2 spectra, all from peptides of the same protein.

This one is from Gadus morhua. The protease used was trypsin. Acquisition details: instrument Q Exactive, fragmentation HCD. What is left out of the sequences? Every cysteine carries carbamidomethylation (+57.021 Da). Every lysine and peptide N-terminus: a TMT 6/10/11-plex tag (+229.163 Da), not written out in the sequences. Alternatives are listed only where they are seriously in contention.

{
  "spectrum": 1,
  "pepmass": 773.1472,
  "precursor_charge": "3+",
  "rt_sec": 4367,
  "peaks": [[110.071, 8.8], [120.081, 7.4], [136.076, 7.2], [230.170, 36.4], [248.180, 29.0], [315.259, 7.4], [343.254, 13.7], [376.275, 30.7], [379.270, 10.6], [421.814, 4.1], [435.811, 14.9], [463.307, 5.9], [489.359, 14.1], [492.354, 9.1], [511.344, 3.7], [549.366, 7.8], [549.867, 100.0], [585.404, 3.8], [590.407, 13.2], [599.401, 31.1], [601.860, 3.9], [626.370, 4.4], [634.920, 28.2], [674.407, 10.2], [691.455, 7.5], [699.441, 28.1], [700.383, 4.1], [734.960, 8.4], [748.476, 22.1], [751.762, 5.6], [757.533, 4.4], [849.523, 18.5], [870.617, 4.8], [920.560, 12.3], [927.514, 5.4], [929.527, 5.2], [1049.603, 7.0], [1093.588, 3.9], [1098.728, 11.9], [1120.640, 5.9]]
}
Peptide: KVALLDVAEATGTTLK (prob. 0.99)
Ion assignments:
cleaved tag 230.170
y1 376.275
b3²⁺ 379.270
b4²⁺ 435.811
y2 489.359
b5²⁺ 492.354
b6²⁺ 549.867
y3 590.407
b7²⁺ 599.401
b8²⁺ 634.920
y4 691.455
b9²⁺ 699.441
b10²⁺ 734.960
y5 748.476
b3 757.533
y6 849.523
b4 870.617
y7 920.560
y8 1049.603
b6 1098.728
y9 1120.640

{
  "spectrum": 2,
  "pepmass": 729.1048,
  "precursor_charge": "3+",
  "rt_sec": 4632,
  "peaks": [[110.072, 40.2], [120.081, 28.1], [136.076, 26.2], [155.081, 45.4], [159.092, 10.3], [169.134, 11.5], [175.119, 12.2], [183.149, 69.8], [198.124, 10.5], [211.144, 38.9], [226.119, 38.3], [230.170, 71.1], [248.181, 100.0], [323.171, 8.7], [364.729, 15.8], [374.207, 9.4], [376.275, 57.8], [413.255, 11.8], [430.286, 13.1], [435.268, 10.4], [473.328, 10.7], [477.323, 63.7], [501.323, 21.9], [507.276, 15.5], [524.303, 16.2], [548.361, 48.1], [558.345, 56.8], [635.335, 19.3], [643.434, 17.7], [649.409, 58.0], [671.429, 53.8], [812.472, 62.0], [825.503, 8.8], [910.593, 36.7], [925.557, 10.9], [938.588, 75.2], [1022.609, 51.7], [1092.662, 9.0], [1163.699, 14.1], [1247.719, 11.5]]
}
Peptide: SLAGLGPLPGAPIYTATK (prob. 0.99)
Ion assignments:
imm. Y 136.076
internal-GP 155.081
internal-PL-CO 183.149
internal-PL 211.144
internal-PGA 226.119
cleaved tag 230.170
internal-PGAP 323.171
internal-PIY 374.207
y1 376.275
b2 430.286
a3 473.328
y2 477.323
b3 501.323
y3 548.361
b4 558.345
a5 643.434
y4 649.409
b5 671.429
y5 812.472
b7 825.503
a8 910.593
y6 925.557
b8 938.588
y7 1022.609
b10 1092.662
b11 1163.699
y10 1247.719

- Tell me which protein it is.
  15-hydroxyprostaglandin dehydrogenase [NAD(+)] (zgc:56585, A0A8C5B5R8).

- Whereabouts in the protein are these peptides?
  KVALLDVAEATGTTLK (113-128), SLAGLGPLPGAPIYTATK (220-237).

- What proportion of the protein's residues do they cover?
  10% coverage, from 34 of 345 residues.